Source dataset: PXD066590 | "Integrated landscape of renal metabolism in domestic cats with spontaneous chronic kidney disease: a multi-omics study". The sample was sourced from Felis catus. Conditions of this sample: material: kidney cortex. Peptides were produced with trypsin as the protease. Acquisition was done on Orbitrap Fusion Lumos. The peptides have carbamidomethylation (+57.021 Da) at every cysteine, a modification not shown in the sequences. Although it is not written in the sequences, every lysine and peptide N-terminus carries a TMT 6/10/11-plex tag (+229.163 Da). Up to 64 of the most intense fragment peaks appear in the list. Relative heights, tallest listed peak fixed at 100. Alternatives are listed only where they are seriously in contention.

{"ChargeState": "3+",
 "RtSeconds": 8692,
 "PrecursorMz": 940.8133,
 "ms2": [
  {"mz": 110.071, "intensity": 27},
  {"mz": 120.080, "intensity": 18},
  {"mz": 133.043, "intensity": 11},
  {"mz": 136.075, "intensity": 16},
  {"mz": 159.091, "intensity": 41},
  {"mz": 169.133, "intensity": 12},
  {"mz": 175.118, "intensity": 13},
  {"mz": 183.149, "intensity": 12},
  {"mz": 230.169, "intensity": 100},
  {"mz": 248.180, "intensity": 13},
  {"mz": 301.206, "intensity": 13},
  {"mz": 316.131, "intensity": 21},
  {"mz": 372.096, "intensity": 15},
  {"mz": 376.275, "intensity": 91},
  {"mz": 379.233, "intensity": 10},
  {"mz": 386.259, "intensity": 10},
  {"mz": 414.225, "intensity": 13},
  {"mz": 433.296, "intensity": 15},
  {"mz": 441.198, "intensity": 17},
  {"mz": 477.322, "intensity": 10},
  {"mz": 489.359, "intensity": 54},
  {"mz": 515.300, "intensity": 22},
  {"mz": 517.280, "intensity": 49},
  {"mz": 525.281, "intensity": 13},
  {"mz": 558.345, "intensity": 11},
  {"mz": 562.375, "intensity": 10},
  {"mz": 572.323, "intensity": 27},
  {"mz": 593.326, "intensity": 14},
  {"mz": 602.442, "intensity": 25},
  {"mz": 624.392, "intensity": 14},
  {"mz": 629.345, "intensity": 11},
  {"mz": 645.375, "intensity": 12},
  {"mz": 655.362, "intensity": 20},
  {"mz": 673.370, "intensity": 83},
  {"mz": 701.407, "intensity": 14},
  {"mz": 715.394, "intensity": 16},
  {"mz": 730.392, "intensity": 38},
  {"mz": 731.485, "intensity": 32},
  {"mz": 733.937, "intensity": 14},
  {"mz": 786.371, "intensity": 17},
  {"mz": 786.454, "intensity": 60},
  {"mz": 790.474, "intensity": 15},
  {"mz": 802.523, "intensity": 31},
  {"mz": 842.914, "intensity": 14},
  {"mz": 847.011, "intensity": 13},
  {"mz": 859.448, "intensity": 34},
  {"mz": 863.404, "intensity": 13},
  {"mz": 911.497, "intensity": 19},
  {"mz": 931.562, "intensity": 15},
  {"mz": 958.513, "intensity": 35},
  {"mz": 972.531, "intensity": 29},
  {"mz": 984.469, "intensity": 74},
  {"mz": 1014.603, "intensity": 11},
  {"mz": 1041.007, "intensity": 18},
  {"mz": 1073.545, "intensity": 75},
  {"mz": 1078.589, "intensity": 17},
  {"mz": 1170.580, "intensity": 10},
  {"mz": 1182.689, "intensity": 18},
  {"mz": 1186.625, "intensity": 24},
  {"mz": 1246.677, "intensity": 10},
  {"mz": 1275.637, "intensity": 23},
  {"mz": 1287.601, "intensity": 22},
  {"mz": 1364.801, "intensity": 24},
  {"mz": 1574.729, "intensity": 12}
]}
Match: GVEGTWVDICNNPAM[Oxidation]EAEILK
P(correct): 0.99
Elemental formula: C117[13C]8H200N28[15N]2O39S2
Theoretical neutral mass: 2819.4239 Da
Mass error: -2.1 ppm
Backbone bonds with an ion: 16 of 20
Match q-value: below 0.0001
Source protein: long-chain-fatty-acid--CoA ligase (ACSL4, A0ABI7XE63)
Position in protein: 631-651
Residues whose order the peaks leave open: G1-V2, C10-N12, P13-A14
Assigned peaks: 133.043 is immonium C(cam); 159.091 is immonium W; 230.169 is whole tag; 316.131 is int PAM[Oxidation]; 376.275 is y1; 386.259 is b2; 489.359 is y2; 515.300 is b3; 572.323 is b4; 602.442 is y3; 645.375 is a5; 655.362 is b5-H2O; 673.370 is b5; 731.485 is y4; 802.523 is y5; 859.448 is b6; 931.562 is y6; 958.513 is b7; 1014.603 is y7-CH4SO; 1073.545 is b8; 1078.589 is y7; 1182.689 is y9-CH4SO; 1186.625 is b9; 1246.677 is y9; 1574.729 is b12